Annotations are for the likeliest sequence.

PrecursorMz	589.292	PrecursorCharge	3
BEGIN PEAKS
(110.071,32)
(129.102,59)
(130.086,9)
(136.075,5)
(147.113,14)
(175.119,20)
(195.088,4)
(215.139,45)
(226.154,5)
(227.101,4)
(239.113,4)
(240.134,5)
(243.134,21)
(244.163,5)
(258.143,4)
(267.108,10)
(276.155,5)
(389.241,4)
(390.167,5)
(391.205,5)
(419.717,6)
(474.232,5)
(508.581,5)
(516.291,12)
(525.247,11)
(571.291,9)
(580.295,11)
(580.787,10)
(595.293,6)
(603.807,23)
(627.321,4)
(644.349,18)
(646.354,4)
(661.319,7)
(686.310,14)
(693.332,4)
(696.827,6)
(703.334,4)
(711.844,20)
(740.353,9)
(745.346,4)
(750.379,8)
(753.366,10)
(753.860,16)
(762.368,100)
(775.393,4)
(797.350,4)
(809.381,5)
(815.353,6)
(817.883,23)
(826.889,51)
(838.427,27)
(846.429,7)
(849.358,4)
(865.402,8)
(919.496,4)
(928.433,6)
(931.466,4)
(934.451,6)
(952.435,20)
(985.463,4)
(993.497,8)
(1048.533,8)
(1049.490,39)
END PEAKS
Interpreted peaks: 175.119 [y1], 516.291 [y4], 644.349 [y5], 391.205 [y6++], 838.427 [y7], 419.717 [y7++], 603.807 [y10++], 661.319 [y11++], 711.844 [y12++], 762.368 [y13++], 508.581 [y13+++], 826.889 [y14++], 243.134 [b2], 928.433 [b8], 985.463 [b9], 627.321 [y5-NH3], 595.293 [y10-NH3++], 703.334 [y12-NH3++], 753.366 [y13-H2O++], 753.860 [y13-NH3++], 817.883 [y14-H2O++], 215.139 [a2], 195.088 [internal-GH], 474.232 [internal-TTDR], 110.071 [immonium H]
Possible sequences: {"LETTDRPDGHQNNLR": "99%"}
Molecular formula: C71H116N26O27; Monoisotopic mass: 1764.8503 Da; Backbone bonds with an ion: 10 of 14; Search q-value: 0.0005; Protein match: Importin subunit beta-1 (Kpnb1, P70168); Position in protein: 511-525; Species: Mus musculus; Order not shown by the fragments: R6-D8, N12-L14

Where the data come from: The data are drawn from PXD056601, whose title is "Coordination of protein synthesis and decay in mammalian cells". Sampled organism(s): Mus musculus. Protein cleavage by trypsin. The instrument in this experiment was Orbitrap Exploris 480; ions were fragmented by HCD.